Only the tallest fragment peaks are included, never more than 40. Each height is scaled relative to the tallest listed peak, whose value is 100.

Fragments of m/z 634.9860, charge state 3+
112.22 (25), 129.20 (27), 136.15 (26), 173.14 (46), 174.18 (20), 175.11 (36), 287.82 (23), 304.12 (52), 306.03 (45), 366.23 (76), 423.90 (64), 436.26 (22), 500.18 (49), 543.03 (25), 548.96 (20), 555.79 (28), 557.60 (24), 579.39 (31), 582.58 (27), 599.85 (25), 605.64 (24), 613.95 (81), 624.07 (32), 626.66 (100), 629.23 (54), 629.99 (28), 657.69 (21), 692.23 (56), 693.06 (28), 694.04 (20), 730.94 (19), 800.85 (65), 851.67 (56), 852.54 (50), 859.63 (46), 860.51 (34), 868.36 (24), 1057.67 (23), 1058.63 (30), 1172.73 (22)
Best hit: APPPRAPSAPDDAAREER, probability 90%
Calculated monoisotopic mass: 1901.9344 Da | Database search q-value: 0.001 | Stretches of unproven order: A1-P2, P3-A9, P10-D11, A13-E16
Peak identities: y1 = 175.11, y2 = 304.12, y6 2+ = 366.23, y16 3+ = 579.39, y11-H2O 2+ = 599.85, y17-H2O 3+ or y17-NH3 3+ = 605.64, prec-H2O 3+ = 629.23, y12 2+ or b14 2+ = 657.69, b16 2+ = 800.85, y16 2+ = 868.36, b11 = 1057.67, y9 = 1058.63, b12 = 1172.73

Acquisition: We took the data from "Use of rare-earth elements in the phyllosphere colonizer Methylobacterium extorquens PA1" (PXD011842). Sample origin: Methylorubrum extorquens PA1. Recorded for this sample: strain: PA1; material: bacterial cells. Cleavage enzyme: trypsin. Acquisition: HCD on Orbitrap Fusion. Fragment m/z values are accurate only to about 0.5.